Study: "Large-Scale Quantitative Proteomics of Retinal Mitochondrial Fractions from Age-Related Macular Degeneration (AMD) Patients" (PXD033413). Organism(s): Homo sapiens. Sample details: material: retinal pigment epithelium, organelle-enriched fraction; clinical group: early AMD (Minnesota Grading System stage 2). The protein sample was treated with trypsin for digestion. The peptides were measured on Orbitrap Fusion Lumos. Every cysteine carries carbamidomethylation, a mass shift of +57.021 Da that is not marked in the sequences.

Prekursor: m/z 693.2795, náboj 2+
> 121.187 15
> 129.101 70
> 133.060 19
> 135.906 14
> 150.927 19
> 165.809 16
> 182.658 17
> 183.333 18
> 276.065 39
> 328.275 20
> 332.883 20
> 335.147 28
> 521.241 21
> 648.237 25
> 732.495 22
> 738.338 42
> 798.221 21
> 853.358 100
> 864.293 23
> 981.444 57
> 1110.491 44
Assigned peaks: 853.36 -> y6; 981.44 -> y7; 1110.49 -> y8; 738.34 -> y5; 276.07 -> b2; 335.15 -> y2; 648.24 -> b5
What it could be:
#1 DCEKDQFQCR (prob. 99%)
Modified residues: only the fixed ones; Formula: C54H84N18O21S2; Monoisotopic mass: 1384.5500 Da; Precursor error: -4.0 ppm; Explained intensity: 51%; Bond coverage: 5 of 9; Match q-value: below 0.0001; Residues whose order the peaks leave open: D1-C2, Q6-Q8, C9-R10